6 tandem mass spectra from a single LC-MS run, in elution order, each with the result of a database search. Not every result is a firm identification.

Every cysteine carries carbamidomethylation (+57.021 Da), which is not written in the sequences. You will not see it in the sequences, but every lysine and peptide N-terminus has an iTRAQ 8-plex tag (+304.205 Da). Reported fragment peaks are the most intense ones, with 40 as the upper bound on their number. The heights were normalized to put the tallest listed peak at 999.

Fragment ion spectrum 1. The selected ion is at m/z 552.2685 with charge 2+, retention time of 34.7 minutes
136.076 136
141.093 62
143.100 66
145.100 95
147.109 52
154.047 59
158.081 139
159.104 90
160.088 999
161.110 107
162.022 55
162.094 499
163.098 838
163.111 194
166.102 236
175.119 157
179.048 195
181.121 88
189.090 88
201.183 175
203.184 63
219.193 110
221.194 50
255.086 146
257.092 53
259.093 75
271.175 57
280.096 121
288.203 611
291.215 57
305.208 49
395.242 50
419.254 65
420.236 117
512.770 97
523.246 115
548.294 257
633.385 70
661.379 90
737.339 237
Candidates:
  DAGIYTC (toss-up)
  DAGLYTC (long shot)
The I/L forms fit the peaks equally well.
Precursor neutral mass: 1102.522 Da
Assignments, taking the likeliest candidate: {"136.076": "imm Y", "179.048": "y1", "280.096": "y2", "420.236": "b1", "548.294": "b3", "633.385": "a4", "661.379": "b4"}

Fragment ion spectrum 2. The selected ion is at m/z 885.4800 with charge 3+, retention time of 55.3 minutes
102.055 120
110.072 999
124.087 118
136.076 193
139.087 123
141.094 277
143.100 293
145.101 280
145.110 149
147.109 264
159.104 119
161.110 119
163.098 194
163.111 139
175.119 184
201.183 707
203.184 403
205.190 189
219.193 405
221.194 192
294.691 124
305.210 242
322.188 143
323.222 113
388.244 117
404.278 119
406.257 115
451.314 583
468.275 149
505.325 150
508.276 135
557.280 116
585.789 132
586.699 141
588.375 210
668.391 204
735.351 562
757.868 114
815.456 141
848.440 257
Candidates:
  SGGGGDIHQGFQSLLTEVNK at M+2 (likely)
Precursor neutral mass: 2653.418 Da (M+2 peak)
Assignments: {"102.055": "imm E", "110.072": "imm H", "305.210": "tag ion", "451.314": "y1", "557.280": "b9(2+)", "585.789": "b10(2+)", "668.391": "y9(2+)", "735.351": "b6", "757.868": "b13-H2O(2+)", "848.440": "b7"}

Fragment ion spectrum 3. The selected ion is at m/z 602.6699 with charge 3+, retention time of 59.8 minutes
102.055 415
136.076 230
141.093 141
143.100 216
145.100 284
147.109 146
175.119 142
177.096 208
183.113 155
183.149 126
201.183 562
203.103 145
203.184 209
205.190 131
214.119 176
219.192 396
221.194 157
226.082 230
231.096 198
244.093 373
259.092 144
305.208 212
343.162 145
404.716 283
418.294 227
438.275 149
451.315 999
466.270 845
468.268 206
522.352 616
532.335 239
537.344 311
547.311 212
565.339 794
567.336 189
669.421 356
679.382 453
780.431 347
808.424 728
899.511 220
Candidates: unidentified
Precursor neutral mass: 1804.988 Da

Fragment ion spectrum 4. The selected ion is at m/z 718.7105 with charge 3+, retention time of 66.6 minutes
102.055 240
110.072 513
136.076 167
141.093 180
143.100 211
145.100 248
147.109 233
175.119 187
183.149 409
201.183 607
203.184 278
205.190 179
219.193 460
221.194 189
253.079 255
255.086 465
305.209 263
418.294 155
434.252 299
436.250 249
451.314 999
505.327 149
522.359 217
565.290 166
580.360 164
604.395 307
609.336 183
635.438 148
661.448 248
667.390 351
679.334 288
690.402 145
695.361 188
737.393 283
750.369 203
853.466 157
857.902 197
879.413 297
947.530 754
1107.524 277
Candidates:
  MENAELDVPIQSVFTR at M+1 (near certain)
Explained intensity: 29%
Precursor neutral mass: 2153.110 Da (M+1 peak)
Order not shown by the fragments: L6-D7, P9-I10, S12-T15
Assignments: {"102.055": "imm E", "175.119": "y1", "305.209": "tag ion", "436.250": "b1", "565.290": "b2", "609.336": "y5", "679.334": "b3", "737.393": "y6", "750.369": "b4", "879.413": "b5", "947.530": "y8", "1107.524": "b7"}

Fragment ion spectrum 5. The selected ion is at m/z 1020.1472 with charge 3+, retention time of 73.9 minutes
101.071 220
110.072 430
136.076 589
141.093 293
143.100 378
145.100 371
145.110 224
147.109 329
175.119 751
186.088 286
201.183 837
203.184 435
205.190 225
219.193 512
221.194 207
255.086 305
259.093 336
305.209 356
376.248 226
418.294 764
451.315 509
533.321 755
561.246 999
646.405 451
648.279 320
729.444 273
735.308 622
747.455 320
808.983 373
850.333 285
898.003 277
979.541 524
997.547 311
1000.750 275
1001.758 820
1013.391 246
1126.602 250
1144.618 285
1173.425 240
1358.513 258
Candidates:
  LDLTYSFLGSQGIGQCYDSSPCER at M+1 (near certain)
Explained intensity: 53%
Precursor neutral mass: 3057.420 Da (M+1 peak)
Order not shown by the fragments: Y5-S6, L8-I13, G14-Q15, P21-E23
Assignments: {"101.071": "imm Q", "136.076": "imm Y", "175.119": "y1", "186.088": "internal QG", "418.294": "b1", "533.321": "b2", "561.246": "y4", "646.405": "b3", "648.279": "y5", "729.444": "b4-H2O", "735.308": "y6", "747.455": "b4", "850.333": "y7", "979.541": "b6-H2O", "997.547": "b6", "1013.391": "y8", "1126.602": "b7-H2O", "1144.618": "b7", "1173.425": "y9", "1358.513": "y11"}

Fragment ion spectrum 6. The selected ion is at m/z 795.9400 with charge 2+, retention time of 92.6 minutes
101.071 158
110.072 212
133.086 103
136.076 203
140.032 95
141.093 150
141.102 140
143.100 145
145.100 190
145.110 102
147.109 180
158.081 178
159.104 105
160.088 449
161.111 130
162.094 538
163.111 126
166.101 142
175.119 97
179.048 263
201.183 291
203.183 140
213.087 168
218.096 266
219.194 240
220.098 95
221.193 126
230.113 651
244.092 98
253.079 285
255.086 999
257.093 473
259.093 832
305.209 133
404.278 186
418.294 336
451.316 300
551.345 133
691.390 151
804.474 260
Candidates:
  ISEGLPALEFPN (toss-up)
Precursor neutral mass: 1589.865 Da
Assignments: {"213.087": "y2-NH3", "230.113": "y2", "418.294": "b1", "691.390": "b4", "804.474": "b5"}

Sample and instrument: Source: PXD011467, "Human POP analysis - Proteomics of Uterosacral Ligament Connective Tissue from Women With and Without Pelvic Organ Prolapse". Origin (species): Homo sapiens. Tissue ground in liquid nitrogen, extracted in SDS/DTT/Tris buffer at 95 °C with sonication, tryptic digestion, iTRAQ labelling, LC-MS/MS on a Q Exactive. Sample conditions: material: uterosacral ligament connective tissue. Cleaved with trypsin. Spectra were acquired on Q Exactive.